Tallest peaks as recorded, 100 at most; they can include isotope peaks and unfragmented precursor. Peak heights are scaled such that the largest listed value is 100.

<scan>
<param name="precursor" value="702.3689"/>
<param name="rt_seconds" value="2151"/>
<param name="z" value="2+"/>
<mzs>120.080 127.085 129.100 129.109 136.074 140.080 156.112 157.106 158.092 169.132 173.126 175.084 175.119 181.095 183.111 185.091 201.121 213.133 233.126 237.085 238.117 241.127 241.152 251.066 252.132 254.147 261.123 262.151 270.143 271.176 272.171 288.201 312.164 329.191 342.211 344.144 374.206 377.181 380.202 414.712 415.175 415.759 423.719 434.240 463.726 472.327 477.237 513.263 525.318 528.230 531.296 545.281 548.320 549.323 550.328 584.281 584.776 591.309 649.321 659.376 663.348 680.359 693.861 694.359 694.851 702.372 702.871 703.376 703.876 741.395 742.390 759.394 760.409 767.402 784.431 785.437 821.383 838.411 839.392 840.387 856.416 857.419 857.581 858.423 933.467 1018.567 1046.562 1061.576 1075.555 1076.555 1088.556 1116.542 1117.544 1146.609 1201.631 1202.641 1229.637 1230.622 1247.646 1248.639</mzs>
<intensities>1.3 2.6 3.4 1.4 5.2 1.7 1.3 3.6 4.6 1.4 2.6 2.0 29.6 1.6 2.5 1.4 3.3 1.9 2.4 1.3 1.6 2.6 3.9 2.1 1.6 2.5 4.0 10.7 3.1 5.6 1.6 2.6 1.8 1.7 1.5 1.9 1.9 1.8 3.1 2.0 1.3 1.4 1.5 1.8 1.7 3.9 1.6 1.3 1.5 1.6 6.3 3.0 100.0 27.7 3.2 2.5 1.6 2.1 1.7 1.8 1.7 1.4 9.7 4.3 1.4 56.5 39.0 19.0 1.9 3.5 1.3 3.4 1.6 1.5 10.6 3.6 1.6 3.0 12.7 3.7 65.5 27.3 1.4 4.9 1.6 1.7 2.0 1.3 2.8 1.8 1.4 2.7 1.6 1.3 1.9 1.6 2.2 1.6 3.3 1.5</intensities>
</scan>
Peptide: RTAPVSEDPYLR
Confidence: 99%
Modified residues: none
Chemical formula: C61H98N18O20
Calculated mass: 1402.7205 Da
Mass error: +2.0 ppm
Species: Salpingoeca rosetta
Peaks accounted for:
m/z 175.119: y1
m/z 288.201: y2
m/z 548.320: y4
m/z 663.348: y5
m/z 1075.555: y9
m/z 1247.646: y11
m/z 329.191: b3
m/z 525.318: b5
m/z 741.395: b7
m/z 856.416: b8
m/z 477.237: b9(2+)
m/z 1116.542: b10
m/z 1229.637: b11
m/z 158.092: y1-17
m/z 271.176: y2-17
m/z 434.240: y3-17
m/z 531.296: y4-17
m/z 1230.622: y11-17
m/z 241.127: b2-17
m/z 312.164: b3-17
m/z 838.411: b8-18
m/z 839.392: b8-17
m/z 1201.631: a11
m/z 693.861: prec-17(2+)
m/z 702.372: prec(2+)
m/z 261.123: internal-PY
m/z 374.206: internal-PYL
m/z 528.230: internal-PVSED
m/z 136.074: immonium Y
m/z 549.323: y4 iso1
m/z 550.328: y4 iso2
m/z 694.359: prec-17(2+) iso1
m/z 702.871: prec(2+) iso1
m/z 703.376: prec(2+) iso2
m/z 703.876: prec(2+) iso3
m/z 857.419: b8 iso1
m/z 858.423: b8 iso2
m/z 1076.555: y9 iso1
m/z 1117.544: b10 iso1
m/z 1202.641: a11 iso1
m/z 1248.639: y11 iso1

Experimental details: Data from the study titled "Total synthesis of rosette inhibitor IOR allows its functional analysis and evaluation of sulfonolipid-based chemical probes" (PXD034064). Protein digestion was performed with trypsin.